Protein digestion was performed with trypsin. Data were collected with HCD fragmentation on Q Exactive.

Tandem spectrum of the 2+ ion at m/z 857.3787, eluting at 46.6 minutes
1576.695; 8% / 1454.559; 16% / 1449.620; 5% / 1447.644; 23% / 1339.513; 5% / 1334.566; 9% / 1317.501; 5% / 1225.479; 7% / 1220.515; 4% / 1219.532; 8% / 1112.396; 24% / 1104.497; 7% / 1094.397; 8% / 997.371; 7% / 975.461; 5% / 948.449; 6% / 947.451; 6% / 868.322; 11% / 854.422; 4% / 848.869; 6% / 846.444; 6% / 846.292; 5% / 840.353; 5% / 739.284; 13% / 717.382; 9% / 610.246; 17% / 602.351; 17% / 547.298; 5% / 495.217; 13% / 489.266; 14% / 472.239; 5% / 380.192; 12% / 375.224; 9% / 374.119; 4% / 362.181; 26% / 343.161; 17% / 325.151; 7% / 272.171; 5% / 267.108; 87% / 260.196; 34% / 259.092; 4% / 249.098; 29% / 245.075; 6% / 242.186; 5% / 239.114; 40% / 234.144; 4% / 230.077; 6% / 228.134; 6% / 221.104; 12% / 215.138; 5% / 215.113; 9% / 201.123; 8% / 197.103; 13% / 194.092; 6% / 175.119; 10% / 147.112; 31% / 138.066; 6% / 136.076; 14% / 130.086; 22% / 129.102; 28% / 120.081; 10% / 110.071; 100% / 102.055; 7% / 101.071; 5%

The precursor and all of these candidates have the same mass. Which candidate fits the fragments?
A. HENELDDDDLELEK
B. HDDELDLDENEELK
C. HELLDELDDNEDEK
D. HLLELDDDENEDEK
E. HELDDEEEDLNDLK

Answer: E, HELDDEEEDLNDLK. Looking at matched b and y ions, we get 4 for A, 6 for B, 6 for C, 2 for D and 23 for E.

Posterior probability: 99%
What each peak is: 102.055: immonium E | 110.071: immonium H | 129.102: y(1)-H2O | 130.086: y(1)-NH3 | 147.112: y(1) | 228.134: int(LN) | 230.077: int(ND) | 239.114: a(2) | 242.186: y(2)-H2O | 245.075: int(DE) | 249.098: b(2)-H2O | 259.092: int(EE) | 260.196: y(2) | 267.108: b(2) | 343.161: int(DLN) | 362.181: b(3)-H2O | 374.119: int(DEE) | 375.224: y(3) | 380.192: b(3) | 472.239: y(4)-NH3 | 489.266: y(4) | 495.217: b(4) | 602.351: y(5) | 610.246: b(5) | 717.382: y(6) | 739.284: b(6) | 848.869: prec-NH3^2 | 868.322: b(7) | 975.461: y(8) | 997.371: b(8) | 1094.397: b(9)-H2O | 1104.497: y(9) | 1112.396: b(9) | 1219.532: y(10) | 1225.479: b(10) | 1334.566: y(11) | 1339.513: b(11) | 1447.644: y(12) | 1454.559: b(12) | 1576.695: y(13)